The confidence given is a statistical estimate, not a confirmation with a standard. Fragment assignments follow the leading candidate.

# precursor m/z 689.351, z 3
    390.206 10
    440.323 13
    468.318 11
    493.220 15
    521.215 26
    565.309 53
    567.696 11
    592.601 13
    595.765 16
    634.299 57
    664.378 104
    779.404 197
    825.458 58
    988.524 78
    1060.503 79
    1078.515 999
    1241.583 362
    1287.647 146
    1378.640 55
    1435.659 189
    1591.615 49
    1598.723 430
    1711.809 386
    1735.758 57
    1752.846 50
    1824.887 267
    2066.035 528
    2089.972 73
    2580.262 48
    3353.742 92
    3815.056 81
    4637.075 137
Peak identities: 565.309 = y4, 664.378 = y5 +V, 779.404 = y6 +D, 390.206 = y6++, 1078.515 = y9 +PSD, 1241.583 = y10 +Y, 1378.640 = y11 +H, 1435.659 = y12 +G, 1598.723 = y13 +Y, 1711.809 = y14 +L, 1824.887 = y15 +I, 468.318 = b5, 825.458 = b8 +YGH, 988.524 = b9 +Y, 1287.647 = b12 +PSD, 1060.503 = y9-H2O, 440.323 = a5, 2066.035 = prec, 521.215 = int(YGHY)
Leading candidate: AGIILYGHYPSDDVFKDR
Certainty: 99%
Monoisotopic mass: 2065.0269 Da | Explained intensity: 85% | Bonds covered: 10 of 17 | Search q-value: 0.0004 | From protein: Alanine racemase (alr2, Q180W0) | Neutral mass: 2065.031 Da

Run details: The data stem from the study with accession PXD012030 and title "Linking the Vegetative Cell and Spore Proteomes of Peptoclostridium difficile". Source organism: Clostridioides difficile 630. Bead-beating lysis, reduction/alkylation, Lys-C/trypsin digestion, C18 desalting, ZIC-HILIC fractionation into 10 fractions; nanoLC C18 (120 min gradient) on Apex Ultra 7 T FT-ICR, data-dependent MS/MS; 15N metabolic labelling of vegetative cells. The sample: strain: 630; method: 15N metabolic labelling; ZIC-HILIC fractionation; nanoLC FT-ICR MS/MS. Proteolysis: trypsin.